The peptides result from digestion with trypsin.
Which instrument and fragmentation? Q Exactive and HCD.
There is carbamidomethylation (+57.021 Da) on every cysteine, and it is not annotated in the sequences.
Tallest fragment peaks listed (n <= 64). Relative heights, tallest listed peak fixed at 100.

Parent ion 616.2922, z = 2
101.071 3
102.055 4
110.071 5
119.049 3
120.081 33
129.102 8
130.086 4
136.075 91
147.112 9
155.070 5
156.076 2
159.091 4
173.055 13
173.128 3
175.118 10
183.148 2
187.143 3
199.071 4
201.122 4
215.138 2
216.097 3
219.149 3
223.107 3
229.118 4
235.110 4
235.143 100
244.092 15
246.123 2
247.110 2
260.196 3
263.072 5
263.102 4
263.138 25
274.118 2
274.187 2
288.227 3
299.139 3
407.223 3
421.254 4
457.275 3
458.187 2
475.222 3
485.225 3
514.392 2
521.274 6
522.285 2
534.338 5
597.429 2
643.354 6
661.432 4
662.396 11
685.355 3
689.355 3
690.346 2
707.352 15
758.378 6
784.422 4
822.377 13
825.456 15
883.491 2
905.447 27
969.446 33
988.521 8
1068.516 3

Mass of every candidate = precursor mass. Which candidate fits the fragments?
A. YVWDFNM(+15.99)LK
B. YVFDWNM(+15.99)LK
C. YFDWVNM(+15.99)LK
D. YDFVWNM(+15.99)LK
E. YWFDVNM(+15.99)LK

Pick B, YVFDWNM(+15.99)LK. Looking at matched b and y ions, we get 7 for A, 9 for B, 4 for C, 5 for D and 4 for E.

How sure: near certain
Peak identities: y1 (147.112); y2 (260.196); y4 (521.274); y5 (707.352); y6 (822.377); y7 (969.446); y7(2+) (485.225); y8 (1068.516); b2 (263.138); y1-H2O (129.102); y1-NH3 (130.086); y4-CH4SO (457.275); y5-CH4SO (643.354); y6-CH4SO (758.378); y7-CH4SO (905.447); a2 (235.143); int FD (263.102); F immonium (120.081); Y immonium (136.075); W immonium (159.091)